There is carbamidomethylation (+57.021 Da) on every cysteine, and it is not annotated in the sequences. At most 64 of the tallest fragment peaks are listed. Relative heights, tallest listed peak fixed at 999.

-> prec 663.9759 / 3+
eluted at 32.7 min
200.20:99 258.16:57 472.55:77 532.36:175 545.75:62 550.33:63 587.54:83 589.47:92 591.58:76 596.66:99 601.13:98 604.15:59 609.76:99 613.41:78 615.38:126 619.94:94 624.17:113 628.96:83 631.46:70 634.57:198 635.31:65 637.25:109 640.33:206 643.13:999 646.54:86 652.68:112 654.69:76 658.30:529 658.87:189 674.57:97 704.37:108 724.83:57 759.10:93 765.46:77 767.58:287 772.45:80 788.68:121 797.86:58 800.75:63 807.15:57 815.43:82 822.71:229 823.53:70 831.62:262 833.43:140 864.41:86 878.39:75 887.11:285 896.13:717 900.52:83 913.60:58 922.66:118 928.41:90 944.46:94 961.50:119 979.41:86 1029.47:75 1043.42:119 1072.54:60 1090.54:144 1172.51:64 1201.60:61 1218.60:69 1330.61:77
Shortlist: {"AKEQWEQEQEDKQGEK": 0.99}
Theoretical neutral mass: 1988.9076 Da | Mass error: -0.8 ppm | Matched intensity: 51% | Cleavages seen: 13 of 15 | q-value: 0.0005 | Measured neutral mass: 1988.906 Da
Peak identities:
200.20:99 [b2] 258.16:57 [y2-H2O] 472.55:77 [?] 532.36:175 [?] 545.75:62 [y9++] 550.33:63 [?] 587.54:83 [?] 589.47:92 [y5] 591.58:76 [?] 596.66:99 [?] 601.13:98 [?] 604.15:59 [?] 609.76:99 [y10++] 613.41:78 [?] 615.38:126 [a5 or b15+++] 619.94:94 [?] 624.17:113 [?] 628.96:83 [?] 631.46:70 [?] 634.57:198 [?] 635.31:65 [?] 637.25:109 [?] 640.33:206 [y15+++] 643.13:999 [?] 646.54:86 [?] 652.68:112 [?] 654.69:76 [?] 658.30:529 [prec-H2O+++] 658.87:189 [?] 674.57:97 [y11++] 704.37:108 [y6] 724.83:57 [?] 759.10:93 [?] 765.46:77 [b12++] 767.58:287 [y12++] 772.45:80 [b6] 788.68:121 [?] 797.86:58 [?] 800.75:63 [?] 807.15:57 [?] 815.43:82 [y7-H2O] 822.71:229 [?] 823.53:70 [?] 831.62:262 [y13++] 833.43:140 [y7] 864.41:86 [?] 878.39:75 [?] 887.11:285 [y14-H2O++] 896.13:717 [y14++] 900.52:83 [b7] 913.60:58 [b15-H2O++] 922.66:118 [b15++] 928.41:90 [?] 944.46:94 [y8-NH3] 961.50:119 [y8] 979.41:86 [?] 1029.47:75 [b8] 1043.42:119 [?] 1072.54:60 [y9-H2O] 1090.54:144 [y9] 1172.51:64 [?] 1201.60:61 [y10-NH3] 1218.60:69 [y10] 1330.61:77 [y11-NH3]

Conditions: The biological material was derived from Pogona vitticeps. The digestion used trypsin. The data come from Orbitrap Fusion Lumos. Fragments were measured at unit resolution, so match them within 0.5 m/z.